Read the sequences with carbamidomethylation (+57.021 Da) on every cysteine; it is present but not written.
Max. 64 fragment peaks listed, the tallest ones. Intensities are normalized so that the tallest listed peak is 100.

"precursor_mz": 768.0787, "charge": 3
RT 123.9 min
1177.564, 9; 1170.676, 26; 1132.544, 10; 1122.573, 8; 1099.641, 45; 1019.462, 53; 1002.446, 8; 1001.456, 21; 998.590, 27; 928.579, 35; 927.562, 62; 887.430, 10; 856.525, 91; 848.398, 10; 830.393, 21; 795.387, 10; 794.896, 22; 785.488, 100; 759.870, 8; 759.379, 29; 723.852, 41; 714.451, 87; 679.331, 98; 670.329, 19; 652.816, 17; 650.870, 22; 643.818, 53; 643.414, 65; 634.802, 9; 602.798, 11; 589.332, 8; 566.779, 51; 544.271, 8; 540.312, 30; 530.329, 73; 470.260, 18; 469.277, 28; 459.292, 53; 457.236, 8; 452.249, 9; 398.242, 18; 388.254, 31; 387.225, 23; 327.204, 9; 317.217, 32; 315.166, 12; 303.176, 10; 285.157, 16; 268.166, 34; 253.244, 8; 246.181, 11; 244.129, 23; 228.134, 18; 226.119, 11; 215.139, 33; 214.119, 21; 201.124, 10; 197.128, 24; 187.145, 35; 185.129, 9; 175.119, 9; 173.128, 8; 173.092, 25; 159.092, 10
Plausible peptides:
  ITATTGSSEGNIATAAAAALAAAAVK	confident, 99%
Formula: C97H168N28O36
Theoretical neutral mass: 2301.2176 Da
Mass error: -1.4 ppm
Intensity explained: 65%
Cleavages seen: 17 of 25
Source protein: SWI/SNF complex subunit SMARCC2 (NEMVEDRAFT_v1g30373, A7RGR1)
Species: Nematostella vectensis
Labelled peaks:
785.488 → y9
856.525 → y10
714.451 → y8
530.329 → y6
643.414 → y7
927.562 → y11
459.292 → y5
1019.462 → b11
1099.641 → y13
187.145 → a2
268.166 → b3-H2O
215.139 → b2
317.217 → y3
388.254 → y4
998.590 → y12
1170.676 → y14
173.092 → internal-TA
197.128 → b2-H2O
387.225 → b4
244.129 → internal-ATA
1001.456 → b11-H2O
214.119 → internal-AAA
830.393 → b9-H2O
470.260 → b5-H2O
228.134 → internal-NI
285.157 → internal-GNI
315.166 → internal-ATAA
246.181 → y2
226.119 → internal-ATA-H2O
1132.544 → b12
848.398 → b9
185.129 → internal-IA
327.204 → internal-AAAL
1002.446 → b11-NH3

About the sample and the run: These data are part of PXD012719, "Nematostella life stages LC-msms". Source species: Nematostella vectensis. The sample was digested using trypsin. Acquisition details: instrument Q Exactive, fragmentation HCD.